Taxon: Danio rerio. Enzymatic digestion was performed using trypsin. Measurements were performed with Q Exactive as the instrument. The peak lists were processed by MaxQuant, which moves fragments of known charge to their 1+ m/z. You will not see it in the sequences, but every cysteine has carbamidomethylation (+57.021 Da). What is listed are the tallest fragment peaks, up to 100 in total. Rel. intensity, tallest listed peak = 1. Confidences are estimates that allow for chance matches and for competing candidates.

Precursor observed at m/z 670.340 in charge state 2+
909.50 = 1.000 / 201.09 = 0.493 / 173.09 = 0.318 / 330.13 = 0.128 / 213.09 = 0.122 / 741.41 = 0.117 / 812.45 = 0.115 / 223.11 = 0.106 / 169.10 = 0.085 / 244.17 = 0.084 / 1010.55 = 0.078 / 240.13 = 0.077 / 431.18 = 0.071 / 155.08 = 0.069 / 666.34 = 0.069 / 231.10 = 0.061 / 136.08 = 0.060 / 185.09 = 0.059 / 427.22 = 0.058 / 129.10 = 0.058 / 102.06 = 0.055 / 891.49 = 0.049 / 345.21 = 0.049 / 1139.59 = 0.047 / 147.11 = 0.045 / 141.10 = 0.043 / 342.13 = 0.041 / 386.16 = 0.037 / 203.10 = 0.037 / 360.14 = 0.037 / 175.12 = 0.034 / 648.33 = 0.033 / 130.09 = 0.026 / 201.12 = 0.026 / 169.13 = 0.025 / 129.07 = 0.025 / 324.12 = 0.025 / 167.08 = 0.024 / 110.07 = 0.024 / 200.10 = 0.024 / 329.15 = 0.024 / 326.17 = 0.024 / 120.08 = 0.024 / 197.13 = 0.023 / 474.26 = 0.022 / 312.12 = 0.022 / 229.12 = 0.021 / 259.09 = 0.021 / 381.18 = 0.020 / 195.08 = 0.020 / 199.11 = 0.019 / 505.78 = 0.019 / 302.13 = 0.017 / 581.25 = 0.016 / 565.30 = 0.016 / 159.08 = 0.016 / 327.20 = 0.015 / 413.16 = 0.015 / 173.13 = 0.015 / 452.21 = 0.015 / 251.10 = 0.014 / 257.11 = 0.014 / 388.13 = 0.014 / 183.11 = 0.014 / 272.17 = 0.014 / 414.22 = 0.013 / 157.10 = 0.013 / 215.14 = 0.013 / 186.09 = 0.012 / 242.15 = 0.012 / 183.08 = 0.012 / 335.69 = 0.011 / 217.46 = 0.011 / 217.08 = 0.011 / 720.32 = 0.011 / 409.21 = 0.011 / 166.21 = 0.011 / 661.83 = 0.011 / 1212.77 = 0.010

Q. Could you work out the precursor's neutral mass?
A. 1338.665 Da, the result of (m/z minus 1.00728) times 2.

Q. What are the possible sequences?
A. AEETPAAPVETPK
Certainty: secure, 99%

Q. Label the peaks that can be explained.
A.
147.11  y1
244.17  y2
345.21  y3
474.26  y4
335.69  y6^2+
741.41  y7
812.45  y8
909.50  y9
1010.55  y10
505.78  y10^2+
1139.59  y11
201.09  b2
330.13  b3
431.18  b4
129.10  y1-H2O
130.09  y1-NH3
327.20  y3-H2O
891.49  y9-H2O
183.08  b2-H2O
312.12  b3-H2O
413.16  b4-H2O
581.25  b6-H2O
173.09  a2
302.13  a3
661.83  precursor-NH3^2+
141.10  int. PA-CO
169.10  int. PA
169.13  int. PV-CO
197.13  int. PV
199.11  int. TP
201.12  int. VE-CO
203.10  int. ET-CO
213.09  int. ET-H2O
229.12  int. VE
231.10  int. ET
240.13  int. PAA
259.09  int. EE
326.17  int. PVE
342.13  int. EET-H2O
360.14  int. EET
427.22  int. PVET
565.30  int. PAAPVE
102.06  immonium E

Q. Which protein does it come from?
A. MARCKS-related protein 1-B (marcksl1b, Q6NWH2), residues 152 to 164.

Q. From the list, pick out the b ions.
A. b2, b3 and b4.